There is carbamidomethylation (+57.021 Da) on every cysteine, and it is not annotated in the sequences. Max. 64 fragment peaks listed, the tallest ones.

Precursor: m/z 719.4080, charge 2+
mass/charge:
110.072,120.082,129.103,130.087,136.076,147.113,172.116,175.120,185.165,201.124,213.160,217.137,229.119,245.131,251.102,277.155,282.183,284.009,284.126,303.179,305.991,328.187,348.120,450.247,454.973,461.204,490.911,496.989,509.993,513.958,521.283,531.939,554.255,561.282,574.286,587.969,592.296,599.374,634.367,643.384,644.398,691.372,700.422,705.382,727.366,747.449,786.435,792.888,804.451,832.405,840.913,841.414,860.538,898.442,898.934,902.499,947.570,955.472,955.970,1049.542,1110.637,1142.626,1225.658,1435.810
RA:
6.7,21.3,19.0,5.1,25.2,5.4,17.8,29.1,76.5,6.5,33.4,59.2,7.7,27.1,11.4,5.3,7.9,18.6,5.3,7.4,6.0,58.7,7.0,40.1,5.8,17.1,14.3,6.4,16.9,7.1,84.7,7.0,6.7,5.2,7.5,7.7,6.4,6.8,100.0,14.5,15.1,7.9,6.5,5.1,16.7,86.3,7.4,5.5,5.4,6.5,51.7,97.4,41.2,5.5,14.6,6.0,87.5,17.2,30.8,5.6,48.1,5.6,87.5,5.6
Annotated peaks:
175.120 y1+
303.179 y2+
450.247 y3+
521.283 y4+
634.367 y5+
747.449 y6+
860.538 y7+
947.570 y8+
1110.637 y9+
1225.658 y10+
213.160 b2+
328.187 b3+
691.372 b6+
804.451 b7+
786.435 b7-H2O+
185.165 a2+
201.124 int SL
229.119 int LD
251.102 int YS
120.082 Imm-F
136.076 Imm-Y
Suggested sequence: VLDYSLLIAFQR [0.99]
Modifications: none; Theoretical neutral mass: 1436.8028 Da; Intensity explained: 59%; Source protein: Phosphatidylinositol 4-phosphate 5-kinase-like protein 1 (PIP5KL1, Q5T9C9); Protein positions: 277-288

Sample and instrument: The sample derives from Homo sapiens. Ion dissociation was performed by HCD.